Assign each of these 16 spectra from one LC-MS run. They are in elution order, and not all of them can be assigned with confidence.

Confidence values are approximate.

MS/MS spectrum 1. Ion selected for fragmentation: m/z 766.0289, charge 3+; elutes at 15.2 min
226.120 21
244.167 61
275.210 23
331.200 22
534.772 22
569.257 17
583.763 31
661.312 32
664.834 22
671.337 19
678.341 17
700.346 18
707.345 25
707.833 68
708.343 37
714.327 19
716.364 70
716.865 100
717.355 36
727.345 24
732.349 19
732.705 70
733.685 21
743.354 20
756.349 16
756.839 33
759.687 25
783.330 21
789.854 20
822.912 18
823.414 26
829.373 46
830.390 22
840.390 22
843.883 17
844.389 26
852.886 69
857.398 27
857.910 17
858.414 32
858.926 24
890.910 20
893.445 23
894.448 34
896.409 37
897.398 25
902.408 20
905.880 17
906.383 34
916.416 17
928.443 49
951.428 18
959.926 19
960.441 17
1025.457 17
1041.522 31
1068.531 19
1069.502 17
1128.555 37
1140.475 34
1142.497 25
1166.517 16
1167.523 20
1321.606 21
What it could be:
* SPERTEEVLSPDGSPSKS[+79.9663]PSK at M+2 (speculative)
* SPERTEEVLSPDGS[+79.9663]PSKSPSK at M+2 (speculative)
* SPERTEEVLSPDGSPS[+79.9663]KSPSK at M+2 (speculative)
Annotated peaks (best match):
| m/z | ion |
|---|---|
| 331.200 | y3+ |
| 1166.517 | y11+ |
| 583.763 | y11++ |
| 829.373 | b7+ |
| 928.443 | b8+ |
| 1041.522 | b9+ |
| 1128.555 | b10+ |
| 1068.531 | y11-H3PO4+ |
| 534.772 | y11-H3PO4++ |
| 732.705 | prec-H3PO4+++ |
| 759.687 | prec-NH3+++ |
| 1167.523 | y11+ isotope |

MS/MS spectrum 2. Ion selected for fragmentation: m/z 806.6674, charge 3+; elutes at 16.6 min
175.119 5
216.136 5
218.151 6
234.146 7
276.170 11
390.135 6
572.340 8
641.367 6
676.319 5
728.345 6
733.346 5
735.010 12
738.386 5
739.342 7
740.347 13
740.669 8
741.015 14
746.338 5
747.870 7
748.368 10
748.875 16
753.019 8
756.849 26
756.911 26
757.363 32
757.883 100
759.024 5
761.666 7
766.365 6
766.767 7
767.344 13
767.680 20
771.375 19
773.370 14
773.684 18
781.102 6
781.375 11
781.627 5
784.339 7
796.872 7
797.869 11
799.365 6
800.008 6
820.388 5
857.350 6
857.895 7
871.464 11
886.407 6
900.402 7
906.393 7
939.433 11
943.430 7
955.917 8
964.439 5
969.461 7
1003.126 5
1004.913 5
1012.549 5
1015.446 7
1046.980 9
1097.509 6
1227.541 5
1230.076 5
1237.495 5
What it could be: none found

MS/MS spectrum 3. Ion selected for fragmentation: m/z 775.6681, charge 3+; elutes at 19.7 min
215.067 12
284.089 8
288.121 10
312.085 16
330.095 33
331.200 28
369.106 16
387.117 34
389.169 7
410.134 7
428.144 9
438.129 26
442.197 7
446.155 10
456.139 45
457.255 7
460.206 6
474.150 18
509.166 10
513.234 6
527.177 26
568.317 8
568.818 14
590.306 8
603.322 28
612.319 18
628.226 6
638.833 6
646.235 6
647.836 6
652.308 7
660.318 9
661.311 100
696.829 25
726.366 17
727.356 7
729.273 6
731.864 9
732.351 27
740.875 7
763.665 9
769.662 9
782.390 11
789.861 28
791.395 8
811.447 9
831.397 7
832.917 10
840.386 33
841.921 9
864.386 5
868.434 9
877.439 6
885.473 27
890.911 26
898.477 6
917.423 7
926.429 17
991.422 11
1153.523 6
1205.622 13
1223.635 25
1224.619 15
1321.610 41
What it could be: unidentified

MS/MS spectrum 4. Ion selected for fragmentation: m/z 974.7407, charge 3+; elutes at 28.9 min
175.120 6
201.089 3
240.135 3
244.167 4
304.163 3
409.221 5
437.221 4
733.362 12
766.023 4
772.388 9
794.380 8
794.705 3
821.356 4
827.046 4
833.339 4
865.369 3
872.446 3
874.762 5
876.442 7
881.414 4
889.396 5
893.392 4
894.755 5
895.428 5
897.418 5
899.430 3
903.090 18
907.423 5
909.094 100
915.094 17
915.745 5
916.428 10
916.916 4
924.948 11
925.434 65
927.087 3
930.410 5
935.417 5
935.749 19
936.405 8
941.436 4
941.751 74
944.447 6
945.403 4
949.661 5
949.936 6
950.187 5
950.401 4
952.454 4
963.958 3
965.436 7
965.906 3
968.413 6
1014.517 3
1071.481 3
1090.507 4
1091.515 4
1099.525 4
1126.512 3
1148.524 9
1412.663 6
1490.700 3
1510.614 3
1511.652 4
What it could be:
* ASADNS[+79.9663]PGRGS[+79.9663]RDGSTGSSLEPELEER at M+1 (tentative)
* AS[+79.9663]ADNSPGRGS[+79.9663]RDGSTGSSLEPELEER at M+1 (speculative)
* ASADNS[+79.9663]PGRGSRDGSTGSS[+79.9663]LEPELEER at M+1 (speculative)
* ASADNS[+79.9663]PGRGSRDGSTGS[+79.9663]SLEPELEER at M+1 (speculative)
Annotated peaks (best match):
| m/z | ion |
|---|---|
| 175.120 | y1+ |
| 304.163 | y2+ |
| 772.388 | y6+ |
| 1014.517 | y8+ |
| 1490.700 | y14+ |
| 881.414 | y16++ |
| 1071.481 | y19++ |
| 1148.524 | y21++ |
| 944.447 | y18-H3PO4++ |
| 1099.525 | y21-H3PO4++ |
| 941.751 | prec-H3PO4+++ |
| 968.413 | prec-H2O+++ |

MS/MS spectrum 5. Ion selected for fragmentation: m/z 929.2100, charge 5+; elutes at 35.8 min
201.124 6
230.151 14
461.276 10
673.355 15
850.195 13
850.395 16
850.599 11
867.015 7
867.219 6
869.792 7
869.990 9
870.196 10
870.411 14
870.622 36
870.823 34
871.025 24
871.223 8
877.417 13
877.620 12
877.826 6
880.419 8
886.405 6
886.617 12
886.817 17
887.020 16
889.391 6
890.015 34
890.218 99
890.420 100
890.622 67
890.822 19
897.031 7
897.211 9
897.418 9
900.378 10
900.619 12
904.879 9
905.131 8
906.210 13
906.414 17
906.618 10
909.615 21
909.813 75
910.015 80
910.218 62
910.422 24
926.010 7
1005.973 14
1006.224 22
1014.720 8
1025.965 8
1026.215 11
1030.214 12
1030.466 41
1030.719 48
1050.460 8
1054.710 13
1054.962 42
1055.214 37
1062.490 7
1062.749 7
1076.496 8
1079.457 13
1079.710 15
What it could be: no reliable match

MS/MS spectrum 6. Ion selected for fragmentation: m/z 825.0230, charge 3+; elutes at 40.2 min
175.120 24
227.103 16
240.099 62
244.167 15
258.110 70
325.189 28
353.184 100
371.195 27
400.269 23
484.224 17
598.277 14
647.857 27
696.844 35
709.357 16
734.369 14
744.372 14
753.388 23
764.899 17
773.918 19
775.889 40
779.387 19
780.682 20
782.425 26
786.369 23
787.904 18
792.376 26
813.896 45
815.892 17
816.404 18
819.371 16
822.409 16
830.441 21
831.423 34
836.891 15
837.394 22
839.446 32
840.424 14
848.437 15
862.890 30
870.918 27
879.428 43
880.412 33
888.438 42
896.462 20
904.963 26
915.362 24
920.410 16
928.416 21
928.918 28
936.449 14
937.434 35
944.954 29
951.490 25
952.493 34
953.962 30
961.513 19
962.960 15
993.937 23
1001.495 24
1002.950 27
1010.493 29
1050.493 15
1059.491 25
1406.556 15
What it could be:
* EQLMNSS[+79.9663]LGS[+79.9663]GTASLRS[+79.9663]NPKR (speculative)
* EQLMNSS[+79.9663]LGS[+79.9663]GTAS[+79.9663]LRSNPKR (speculative)
* EQLMNSS[+79.9663]LGS[+79.9663]GT[+79.9663]ASLRSNPKR (speculative)
* EQLMNSS[+79.9663]LGSGTAS[+79.9663]LRS[+79.9663]NPKR (speculative)
Annotated peaks (best match):
| m/z | ion |
|---|---|
| 175.120 | y1+ |
| 400.269 | y3+ |
| 258.110 | b2+ |
| 371.195 | b3+ |
| 696.844 | y13-H3PO4++ |
| 753.388 | y14-H3PO4++ |
| 836.891 | y15-H3PO4++ |
| 880.412 | y16-H3PO4++ |
| 937.434 | y17-H3PO4++ |
| 1002.950 | y18-H3PO4++ |
| 1059.491 | y19-H3PO4++ |
| 240.099 | b2-H2O+ |
| 353.184 | b3-H2O+ |
| 484.224 | b4-H2O+ |
| 837.394 | y15-H3PO4++ isotope |

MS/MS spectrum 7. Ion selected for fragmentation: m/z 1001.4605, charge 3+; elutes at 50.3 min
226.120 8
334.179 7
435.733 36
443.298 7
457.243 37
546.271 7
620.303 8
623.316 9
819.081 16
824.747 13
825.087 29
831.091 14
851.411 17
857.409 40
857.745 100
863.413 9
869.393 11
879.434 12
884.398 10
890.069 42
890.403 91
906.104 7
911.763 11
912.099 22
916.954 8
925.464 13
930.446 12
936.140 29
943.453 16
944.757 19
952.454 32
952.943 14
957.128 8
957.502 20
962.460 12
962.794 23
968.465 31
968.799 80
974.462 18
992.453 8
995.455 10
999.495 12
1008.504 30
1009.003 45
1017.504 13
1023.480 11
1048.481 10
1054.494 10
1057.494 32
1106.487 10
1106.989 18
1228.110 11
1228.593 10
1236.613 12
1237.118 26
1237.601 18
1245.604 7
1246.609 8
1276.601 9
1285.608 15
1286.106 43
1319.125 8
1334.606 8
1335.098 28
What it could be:
* GLYPGSSKPS[+79.9663]PIYISSYSS[+79.9663]PAREQNR at M+1 (speculative)
* GLYPGSSKPS[+79.9663]PIYISSYS[+79.9663]SPAREQNR at M+1 (speculative)
* GLYPGSSKPS[+79.9663]PIYISS[+79.9663]YSSPAREQNR at M+1 (speculative)
* GLYPGSSKPS[+79.9663]PIYIS[+79.9663]SYSSPAREQNR at M+1 (speculative)
Protein: Plakophilin-4 (Pkp4, Q68FH0) | Protein's organism: Mus musculus
Annotated peaks (best match):
| m/z | ion |
|---|---|
| 546.271 | y4+ |
| 435.733 | y7++ |
| 869.393 | y14++ |
| 974.462 | y16++ |
| 1106.487 | y18++ |
| 1334.606 | y23++ |
| 890.069 | y23+++ |
| 334.179 | b3+ |
| 925.464 | y16-H3PO4++ |
| 1057.494 | y18-H3PO4++ |
| 1285.608 | y23-H3PO4++ |
| 1246.609 | b12-H2O+ |
| 930.446 | b17-H2O++ |
| 968.465 | prec-H3PO4+++ |
| 995.455 | prec-NH3+++ |
| 890.403 | y23+++ isotope |
| 968.799 | prec-H3PO4+++ isotope |
| 1106.989 | y18++ isotope |
| 1286.106 | y23-H3PO4++ isotope |
| 1335.098 | y23++ isotope |

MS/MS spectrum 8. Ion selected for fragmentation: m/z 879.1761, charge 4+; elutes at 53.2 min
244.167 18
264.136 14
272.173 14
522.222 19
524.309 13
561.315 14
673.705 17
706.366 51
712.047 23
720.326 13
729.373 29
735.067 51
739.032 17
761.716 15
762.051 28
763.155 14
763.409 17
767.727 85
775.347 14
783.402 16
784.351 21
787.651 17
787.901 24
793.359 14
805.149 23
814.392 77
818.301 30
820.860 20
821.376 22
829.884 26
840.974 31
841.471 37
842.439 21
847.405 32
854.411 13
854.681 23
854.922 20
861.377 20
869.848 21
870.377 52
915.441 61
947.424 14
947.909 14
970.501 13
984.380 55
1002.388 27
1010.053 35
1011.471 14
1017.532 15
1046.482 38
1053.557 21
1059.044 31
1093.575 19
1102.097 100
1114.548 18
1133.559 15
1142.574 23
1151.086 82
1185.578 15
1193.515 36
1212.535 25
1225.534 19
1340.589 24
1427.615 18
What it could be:
* TPS[+79.9663]PPEEPSPLPSPTAS[+79.9663]PNHTLAPASPAPVRPR at M+1 (tentative)
* T[+79.9663]PSPPEEPSPLPSPTAS[+79.9663]PNHTLAPASPAPVRPR at M+1 (speculative)
* TPS[+79.9663]PPEEPSPLPSPT[+79.9663]ASPNHTLAPASPAPVRPR at M+1 (speculative)
Annotated peaks (best match):
| m/z | ion |
|---|---|
| 272.173 | y2+ |
| 524.309 | y10++ |
| 840.974 | y16++ |
| 1059.044 | y20++ |
| 706.366 | y20+++ |
| 1151.086 | y22++ |
| 767.727 | y22+++ |
| 787.651 | y30++++ |
| 818.301 | b7+ |
| 1002.388 | b9+ |
| 1212.535 | b11+ |
| 1010.053 | y20-H3PO4++ |
| 1102.097 | y22-H3PO4++ |
| 1142.574 | y22-NH3++ |
| 720.326 | b7-H3PO4+ |
| 984.380 | b9-H2O+ |
| 1114.548 | b11-H3PO4+ |
| 787.901 | y30++++ isotope |
| 841.471 | y16++ isotope |

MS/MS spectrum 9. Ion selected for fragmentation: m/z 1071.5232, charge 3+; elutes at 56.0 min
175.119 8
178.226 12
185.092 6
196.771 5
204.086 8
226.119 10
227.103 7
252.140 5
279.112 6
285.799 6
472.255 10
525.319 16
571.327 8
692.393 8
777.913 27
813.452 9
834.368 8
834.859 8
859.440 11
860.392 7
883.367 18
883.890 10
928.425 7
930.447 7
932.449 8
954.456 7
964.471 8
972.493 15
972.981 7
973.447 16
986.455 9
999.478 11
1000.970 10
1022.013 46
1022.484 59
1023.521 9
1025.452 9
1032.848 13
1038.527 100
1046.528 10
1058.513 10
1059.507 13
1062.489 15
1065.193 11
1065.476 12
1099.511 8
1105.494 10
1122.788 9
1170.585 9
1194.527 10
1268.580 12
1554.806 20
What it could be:
* RTVS[+79.9663]VPSEGQFPEYPQEGTTKLEVPAER at M+1 (tentative)
* RT[+79.9663]VSVPSEGQFPEYPQEGTTKLEVPAER at M+1 (speculative)
* RTVSVPS[+79.9663]EGQFPEYPQEGTTKLEVPAER at M+1 (speculative)
Protein: RAS protein activator like 2 (Rasal2, E9PW37) | Protein's organism: Mus musculus
Annotated peaks (best match):
| m/z | ion |
|---|---|
| 175.119 | y1+ |
| 472.255 | y4+ |
| 571.327 | y5+ |
| 813.452 | y7+ |
| 1554.806 | y14+ |
| 777.913 | y14++ |
| 859.440 | y15++ |
| 972.493 | y17++ |
| 1268.580 | b11+ |
| 525.319 | b5-H3PO4+ |
| 1023.521 | b10-H3PO4+ |
| 1170.585 | b11-H3PO4+ |
| 1038.527 | prec-H3PO4+++ |
| 1065.193 | prec-H2O+++ |

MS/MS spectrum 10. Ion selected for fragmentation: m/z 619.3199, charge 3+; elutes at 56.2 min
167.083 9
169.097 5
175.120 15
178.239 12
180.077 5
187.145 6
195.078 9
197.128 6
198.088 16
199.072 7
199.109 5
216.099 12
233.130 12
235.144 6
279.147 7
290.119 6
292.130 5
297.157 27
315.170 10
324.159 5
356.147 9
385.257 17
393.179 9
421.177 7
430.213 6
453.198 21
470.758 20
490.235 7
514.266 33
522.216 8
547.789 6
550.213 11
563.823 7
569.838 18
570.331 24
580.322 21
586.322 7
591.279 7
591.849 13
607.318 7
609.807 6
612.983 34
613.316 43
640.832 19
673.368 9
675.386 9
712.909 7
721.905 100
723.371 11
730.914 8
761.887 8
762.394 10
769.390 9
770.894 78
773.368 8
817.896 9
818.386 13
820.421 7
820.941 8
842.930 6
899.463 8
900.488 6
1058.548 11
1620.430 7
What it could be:
* QSVPYGMATVIRS[+79.9663]PLR at M+1 (good)
* QSVPYGMAT[+79.9663]VIRSPLR at M+1 (speculative)
Theoretical neutral mass: 1853.9223 Da | Explained intensity: 54% | Bonds covered: 5 of 15 | Protein: Junctophilin-1 (Jph1, Q9ET80) | Protein's organism: Mus musculus
Annotated peaks (best match):
| m/z | ion |
|---|---|
| 175.120 | y1+ |
| 385.257 | y3+ |
| 640.832 | y11++ |
| 770.894 | y13++ |
| 514.266 | y13+++ |
| 820.421 | y14++ |
| 216.099 | b2+ |
| 315.170 | b3+ |
| 591.849 | y11-H3PO4++ |
| 673.368 | y12-H3PO4++ |
| 721.905 | y13-H3PO4++ |
| 761.887 | y13-H2O++ |
| 198.088 | b2-H2O+ |
| 199.072 | b2-NH3+ |
| 297.157 | b3-H2O+ |
| 586.322 | prec-H3PO4+++ |
| 612.983 | prec-H2O+++ |
| 613.316 | prec-NH3+++ |
| 197.128 | int. VP |
| 762.394 | y13-H2O++ isotope |

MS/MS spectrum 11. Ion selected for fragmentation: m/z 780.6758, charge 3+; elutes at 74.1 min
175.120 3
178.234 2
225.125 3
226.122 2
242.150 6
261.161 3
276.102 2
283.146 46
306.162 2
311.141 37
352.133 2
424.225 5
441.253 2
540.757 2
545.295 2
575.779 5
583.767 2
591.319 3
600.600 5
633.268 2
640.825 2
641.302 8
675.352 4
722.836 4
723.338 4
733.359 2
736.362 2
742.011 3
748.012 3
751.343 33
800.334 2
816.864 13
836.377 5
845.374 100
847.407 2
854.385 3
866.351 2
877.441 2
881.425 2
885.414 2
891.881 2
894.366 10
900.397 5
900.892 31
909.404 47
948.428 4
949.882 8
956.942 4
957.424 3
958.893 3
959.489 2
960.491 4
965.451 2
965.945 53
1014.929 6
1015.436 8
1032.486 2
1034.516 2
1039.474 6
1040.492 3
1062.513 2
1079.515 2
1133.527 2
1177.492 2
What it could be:
* YFLQGMGYMASSC[+57.0215]MTRLS[+79.9663]R at M+1 (tentative)
* YFLQGMGYMAS[+79.9663]SC[+57.0215]MTRLSR at M+1 (speculative)
* YFLQGMGYMASSC[+57.0215]MT[+79.9663]RLSR at M+1 (speculative)
* YFLQGMGYMASS[+79.9663]C[+57.0215]MTRLSR at M+1 (speculative)
Protein: Protein NDRG2 (Ndrg2, Q9QYG0) | Protein's organism: Mus musculus
Annotated peaks (best match):
| m/z | ion |
|---|---|
| 175.120 | y1+ |
| 1177.492 | y9+ |
| 800.334 | y13++ |
| 894.366 | y15++ |
| 1014.929 | y17++ |
| 311.141 | b2+ |
| 424.225 | b3+ |
| 1079.515 | y9-H3PO4+ |
| 575.779 | y10-H3PO4++ |
| 641.302 | y11-H3PO4++ |
| 722.836 | y12-H3PO4++ |
| 751.343 | y13-H3PO4++ |
| 816.864 | y14-H3PO4++ |
| 845.374 | y15-H3PO4++ |
| 909.404 | y16-H3PO4++ |
| 949.882 | y16-NH3++ |
| 965.945 | y17-H3PO4++ |
| 1039.474 | y18-H3PO4++ |
| 283.146 | a2+ |
| 242.150 | int. LQ |
| 261.161 | int. FL |
| 352.133 | int. MGY |
| 723.338 | y12-H3PO4++ isotope |
| 1015.436 | y17++ isotope |

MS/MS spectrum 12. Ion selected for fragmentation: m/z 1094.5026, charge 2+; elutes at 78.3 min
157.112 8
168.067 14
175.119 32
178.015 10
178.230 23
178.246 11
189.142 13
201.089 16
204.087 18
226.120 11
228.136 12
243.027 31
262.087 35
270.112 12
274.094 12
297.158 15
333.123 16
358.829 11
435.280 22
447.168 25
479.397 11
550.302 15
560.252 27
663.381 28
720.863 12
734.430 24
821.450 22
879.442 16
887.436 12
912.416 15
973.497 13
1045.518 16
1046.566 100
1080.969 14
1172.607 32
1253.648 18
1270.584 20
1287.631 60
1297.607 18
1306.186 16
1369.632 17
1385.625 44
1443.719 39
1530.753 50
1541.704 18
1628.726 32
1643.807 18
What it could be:
* NM[+15.9949]ANLSGVN[+0.9840]GS[+79.9663]PQSALDFIR (good)
Theoretical neutral mass: 2186.9667 Da | Explained intensity: 66% | Bonds covered: 14 of 19 | Protein: Glutamate receptor ionotropic, NMDA 2B (Grin2b, Q01097) | Protein's organism: Mus musculus
Annotated peaks:
| m/z | ion |
|---|---|
| 175.119 | y1+ |
| 435.280 | y3+ |
| 550.302 | y4+ |
| 663.381 | y5+ |
| 734.430 | y6+ |
| 821.450 | y7+ |
| 1046.566 | y9+ |
| 1270.584 | y11+ |
| 1385.625 | y12+ |
| 1541.704 | y14+ |
| 1628.726 | y15+ |
| 262.087 | b2+ |
| 333.123 | b3+ |
| 447.168 | b4+ |
| 560.252 | b5+ |
| 1172.607 | y11-H3PO4+ |
| 1287.631 | y12-H3PO4+ |
| 1443.719 | y14-H3PO4+ |
| 1530.753 | y15-H3PO4+ |
| 879.442 | y17-H3PO4++ |
| 1045.518 | prec-H3PO4++ |
| 226.120 | int. PQ |
| 228.136 | int. NL |

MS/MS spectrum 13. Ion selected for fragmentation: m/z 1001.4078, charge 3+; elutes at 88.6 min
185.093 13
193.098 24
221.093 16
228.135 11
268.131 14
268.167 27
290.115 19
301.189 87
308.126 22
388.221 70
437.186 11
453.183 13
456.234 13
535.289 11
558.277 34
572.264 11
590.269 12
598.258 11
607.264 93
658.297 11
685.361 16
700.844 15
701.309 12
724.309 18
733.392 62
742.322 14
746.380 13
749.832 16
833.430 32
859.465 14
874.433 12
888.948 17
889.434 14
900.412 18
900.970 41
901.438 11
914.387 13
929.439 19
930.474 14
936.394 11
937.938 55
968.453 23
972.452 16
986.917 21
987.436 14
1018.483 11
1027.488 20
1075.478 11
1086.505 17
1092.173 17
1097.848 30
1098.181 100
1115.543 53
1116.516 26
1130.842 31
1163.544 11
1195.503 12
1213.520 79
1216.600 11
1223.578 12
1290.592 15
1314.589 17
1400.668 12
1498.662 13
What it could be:
* GYSYFTGS[+79.9663]SPPLS[+79.9663]PSTPSES[+79.9663]PTFSPGK (tentative)
* GYSYFTGSS[+79.9663]PPLS[+79.9663]PSTPS[+79.9663]ESPTFSPGK (speculative)
* GYSYFT[+79.9663]GSSPPLS[+79.9663]PSTPS[+79.9663]ESPTFSPGK (speculative)
* GYSYFTGS[+79.9663]SPPLS[+79.9663]PSTPS[+79.9663]ESPTFSPGK (speculative)
Protein: Protein bassoon (Bsn, O88737) | Protein's organism: Mus musculus
Annotated peaks (best match):
| m/z | ion |
|---|---|
| 301.189 | y3+ |
| 388.221 | y4+ |
| 535.289 | y5+ |
| 733.392 | y7+ |
| 1213.520 | y11+ |
| 607.264 | y11++ |
| 701.309 | y13++ |
| 1498.662 | y14+ |
| 749.832 | y14++ |
| 221.093 | b2+ |
| 308.126 | b3+ |
| 1018.483 | y10-H3PO4+ |
| 1115.543 | y11-H3PO4+ |
| 1195.503 | y11-H2O+ |
| 558.277 | y11-H3PO4++ |
| 598.258 | y11-H2O++ |
| 1216.600 | y12-H3PO4+ |
| 1400.668 | y14-H3PO4+ |
| 700.844 | y14-H3PO4++ |
| 937.938 | y18-H3PO4++ |
| 290.115 | b3-H2O+ |
| 453.183 | b4-H2O+ |
| 193.098 | a2+ |
| 185.093 | int. SP |

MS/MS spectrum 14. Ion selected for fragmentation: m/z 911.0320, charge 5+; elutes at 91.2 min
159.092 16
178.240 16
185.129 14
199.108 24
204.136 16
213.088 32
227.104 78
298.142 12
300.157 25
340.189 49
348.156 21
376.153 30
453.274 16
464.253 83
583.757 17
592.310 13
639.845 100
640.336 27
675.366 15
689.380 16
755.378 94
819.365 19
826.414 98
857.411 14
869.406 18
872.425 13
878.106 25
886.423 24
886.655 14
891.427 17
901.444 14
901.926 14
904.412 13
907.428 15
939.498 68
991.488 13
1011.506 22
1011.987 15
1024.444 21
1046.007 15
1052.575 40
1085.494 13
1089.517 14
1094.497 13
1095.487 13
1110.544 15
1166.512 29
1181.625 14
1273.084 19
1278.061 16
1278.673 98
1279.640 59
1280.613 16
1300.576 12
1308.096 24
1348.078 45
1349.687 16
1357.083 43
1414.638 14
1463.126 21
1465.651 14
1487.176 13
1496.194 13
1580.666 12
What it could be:
* IADFGMC[+57.0215]KENIWDGVTT[+79.9663]KTFC[+57.0215]GTPDYIAPEIIAYQPYGK at M+1 (speculative)
* IADFGMC[+57.0215]KENIWDGVT[+79.9663]TKTFC[+57.0215]GTPDYIAPEIIAYQPYGK at M+1 (speculative)
* IADFGMC[+57.0215]KENIWDGVTTKT[+79.9663]FC[+57.0215]GTPDYIAPEIIAYQPYGK at M+1 (speculative)
* IADFGMC[+57.0215]KENIWDGVTTKTFC[+57.0215]GT[+79.9663]PDYIAPEIIAYQPYGK at M+1 (speculative)
Protein: Protein kinase C beta type (Prkcb, P68404) | Protein's organism: Mus musculus
Annotated peaks (best match):
| m/z | ion |
|---|---|
| 204.136 | y2+ |
| 464.253 | y4+ |
| 592.310 | y5+ |
| 755.378 | y6+ |
| 826.414 | y7+ |
| 939.498 | y8+ |
| 1052.575 | y9+ |
| 1181.625 | y10+ |
| 1278.673 | y11+ |
| 639.845 | y11++ |
| 675.366 | y12++ |
| 185.129 | b2+ |
| 300.157 | b3+ |
| 1166.512 | b10+ |
| 583.757 | b10++ |
| 1465.651 | b12+ |
| 819.365 | b14++ |
| 1278.061 | b21++ |
| 1357.083 | b23++ |
| 1463.126 | b25++ |
| 1308.096 | b23-H3PO4++ |
| 1348.078 | b23-H2O++ |
| 907.428 | prec-NH3^5 |
| 199.108 | int. TP |
| 213.088 | int. PD |
| 227.104 | int. PE |
| 298.142 | int. APE |
| 340.189 | int. PEI |
| 376.153 | int. PDY |
| 453.274 | int. PEII |
| 159.092 | imm. W |

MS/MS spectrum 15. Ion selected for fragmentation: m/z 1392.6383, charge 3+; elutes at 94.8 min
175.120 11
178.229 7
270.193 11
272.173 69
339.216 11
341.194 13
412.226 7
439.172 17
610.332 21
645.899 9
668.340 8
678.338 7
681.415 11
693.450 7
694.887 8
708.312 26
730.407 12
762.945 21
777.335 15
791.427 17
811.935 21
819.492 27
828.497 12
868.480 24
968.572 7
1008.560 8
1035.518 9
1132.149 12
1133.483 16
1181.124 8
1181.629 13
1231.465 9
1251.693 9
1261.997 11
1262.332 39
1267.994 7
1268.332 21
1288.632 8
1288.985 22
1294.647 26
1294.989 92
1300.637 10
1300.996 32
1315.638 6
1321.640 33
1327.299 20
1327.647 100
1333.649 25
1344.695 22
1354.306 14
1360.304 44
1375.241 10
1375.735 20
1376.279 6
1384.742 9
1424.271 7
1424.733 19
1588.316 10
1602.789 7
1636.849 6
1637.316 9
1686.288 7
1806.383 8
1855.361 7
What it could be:
* RLS[+79.9663]LQLPILHHAYLPSIGGVDASC[+57.0215]VS[+79.9663]PC[+57.0215]VS[+79.9663]PTAS[+79.9663]PR (fair)
* RLS[+79.9663]LQLPILHHAYLPSIGGVDAS[+79.9663]C[+57.0215]VSPC[+57.0215]VS[+79.9663]PTAS[+79.9663]PR (speculative)
Protein: Gamma-aminobutyric acid type B receptor subunit 2 (Gabbr2, Q80T41) | Protein's organism: Mus musculus
Annotated peaks (best match):
| m/z | ion |
|---|---|
| 175.120 | y1+ |
| 272.173 | y2+ |
| 439.172 | y3+ |
| 708.312 | y6+ |
| 1231.465 | y10+ |
| 270.193 | b2+ |
| 678.338 | b5+ |
| 791.427 | b6+ |
| 1251.693 | b10+ |
| 694.887 | b11++ |
| 730.407 | b12++ |
| 811.935 | b13++ |
| 868.480 | b14++ |
| 1181.124 | b21++ |
| 341.194 | y3-H3PO4+ |
| 610.332 | y6-H3PO4+ |
| 777.335 | y7-H3PO4+ |
| 1133.483 | y10-H3PO4+ |
| 339.216 | b3-H3PO4+ |
| 693.450 | b6-H3PO4+ |
| 645.899 | b11-H3PO4++ |
| 681.415 | b12-H3PO4++ |
| 762.945 | b13-H3PO4++ |
| 819.492 | b14-H3PO4++ |
| 1008.560 | b17-NH3++ |
| 1132.149 | b21-H3PO4++ |
| 1181.629 | b21++ isotope |

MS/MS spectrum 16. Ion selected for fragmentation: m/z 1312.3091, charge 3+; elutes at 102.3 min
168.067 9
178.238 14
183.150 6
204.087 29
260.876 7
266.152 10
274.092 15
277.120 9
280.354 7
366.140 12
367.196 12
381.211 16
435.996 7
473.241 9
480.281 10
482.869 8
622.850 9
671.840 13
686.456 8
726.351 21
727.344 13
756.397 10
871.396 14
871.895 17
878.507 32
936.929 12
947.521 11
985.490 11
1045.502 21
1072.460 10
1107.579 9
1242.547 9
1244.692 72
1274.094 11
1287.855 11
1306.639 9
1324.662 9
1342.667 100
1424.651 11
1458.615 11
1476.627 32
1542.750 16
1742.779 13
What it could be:
* EQPGNTVSSGQEDFPSVLFETAASLPSLS[+79.9663]PLSTVSFK at M+1 (tentative)
Annotated peaks:
| m/z | ion |
|---|---|
| 381.211 | y3+ |
| 480.281 | y4+ |
| 878.507 | y8+ |
| 1045.502 | y9+ |
| 1342.667 | y12+ |
| 671.840 | y12++ |
| 726.351 | b7+ |
| 1476.627 | b14+ |
| 947.521 | y9-H3PO4+ |
| 1244.692 | y12-H3PO4+ |
| 1324.662 | y12-H2O+ |
| 622.850 | y12-H3PO4++ |
| 1458.615 | b14-H2O+ |
| 1742.779 | b17-NH3+ |
| 277.120 | int. FE |

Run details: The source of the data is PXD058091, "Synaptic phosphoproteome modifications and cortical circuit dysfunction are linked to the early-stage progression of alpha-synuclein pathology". Sample source (organism): Mus musculus. Sample conditions: strain: C57; material: sensorimotor cortex homogenate; treatment: alpha-synuclein preformed fibrils; time: 3 months post-injection; extract: phosphopeptide enrichment (PolyMAC). The digestion used trypsin. MS/MS on Orbitrap Fusion Lumos, fragmentation by HCD.